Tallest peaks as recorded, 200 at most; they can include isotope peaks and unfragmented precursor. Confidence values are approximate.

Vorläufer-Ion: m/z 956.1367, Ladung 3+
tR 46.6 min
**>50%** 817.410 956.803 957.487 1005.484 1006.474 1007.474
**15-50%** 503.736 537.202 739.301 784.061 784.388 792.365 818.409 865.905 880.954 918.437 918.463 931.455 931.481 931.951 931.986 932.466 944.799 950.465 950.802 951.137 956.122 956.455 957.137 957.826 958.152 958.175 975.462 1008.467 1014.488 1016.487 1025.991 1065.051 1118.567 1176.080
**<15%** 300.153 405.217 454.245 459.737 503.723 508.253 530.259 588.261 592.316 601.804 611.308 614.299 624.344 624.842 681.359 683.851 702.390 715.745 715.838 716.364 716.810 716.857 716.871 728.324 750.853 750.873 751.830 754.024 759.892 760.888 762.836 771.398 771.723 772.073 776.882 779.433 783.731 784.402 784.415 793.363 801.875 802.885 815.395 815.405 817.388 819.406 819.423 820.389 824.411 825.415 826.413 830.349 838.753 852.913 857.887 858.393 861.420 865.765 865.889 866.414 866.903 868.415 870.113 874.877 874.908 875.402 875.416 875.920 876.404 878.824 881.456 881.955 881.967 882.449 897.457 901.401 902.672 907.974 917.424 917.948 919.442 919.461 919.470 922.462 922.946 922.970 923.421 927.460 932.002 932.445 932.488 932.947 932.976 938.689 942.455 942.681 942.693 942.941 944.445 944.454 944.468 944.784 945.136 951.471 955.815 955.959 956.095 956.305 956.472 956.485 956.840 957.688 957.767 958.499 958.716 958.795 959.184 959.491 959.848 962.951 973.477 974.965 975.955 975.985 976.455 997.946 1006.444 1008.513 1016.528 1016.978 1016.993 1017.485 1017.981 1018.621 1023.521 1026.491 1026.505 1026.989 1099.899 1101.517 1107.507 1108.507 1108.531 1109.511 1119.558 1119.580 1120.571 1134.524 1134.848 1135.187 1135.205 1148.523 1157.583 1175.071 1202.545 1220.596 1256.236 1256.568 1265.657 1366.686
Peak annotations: 1005.484 = y9, 817.410 = y7, 950.465 = prec-NH3³⁺, 818.409 = y7 13C, 931.455 = b17²⁺, 931.951 = b17²⁺ 13C, 918.463 = y8, 950.802 = prec-NH3³⁺ 13C, 951.137 = prec-NH3³⁺ 13C2, 975.462 = b18²⁺ 13C, 1118.567 = y10, 1016.487 = b19-H2O²⁺, 865.905 = b16-H2O²⁺, 1014.488 = b8, 792.365 = b15-H2O²⁺, 918.437 = y18-NH3²⁺, 866.414 = b16-H2O²⁺ 13C, 750.853 = b14²⁺, 1016.993 = b19-H2O²⁺ 13C, 932.445 = b17²⁺ 13C2, 874.908 = b16²⁺, 974.965 = b18²⁺, 951.471 = prec-NH3³⁺ 13C3, 922.946 = b17-NH3²⁺, 875.920 = b16²⁺ 13C2, 875.416 = b16²⁺ 13C, 922.970 = b17-H2O²⁺ 13C, 922.462 = b17-H2O²⁺, 1265.657 = y11, 901.401 = b7, 614.299 = b11²⁺, 459.737 = y8²⁺, 683.851 = y12²⁺, 932.947 = b17²⁺ 13C3, 1366.686 = y12, 919.470 = y8 13C, 776.882 = y14²⁺, 861.420 = y16-NH3²⁺, 820.389 = y15²⁺, 975.955 = b18²⁺ 13C2, 819.406 = y7 13C2, 917.948 = y18-H2O²⁺, 919.461 = y8 13C
Putative peptide: MHYVQNQLGGVSDATFISTPDETISR - probable, 90%
Modifications: none
Theoretical neutral mass: 2865.3603 Da
Precursor error: +9.7 ppm
Intensity explained: 33%
Backbone bonds with an ion: 10 of 25
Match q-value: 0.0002
Protein: Uncharacterized protein (NEF87_002058, A0ABY6HQJ0)
Species: Candidatus Lokiarchaeum
Neutral mass: 2865.388 Da
Order not fixed by the main ion series: M1-Q7, G9-V11, D13-A14, P20-R26

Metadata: The material is from Candidatus Lokiarchaeum ossiferum. Sample details: material: formaldehyde-crosslinked cell lysate; treatment: IgG beads (control); extract: immunoprecipitation, on-bead digest. Digest: trypsin. MS used: timsTOF HT.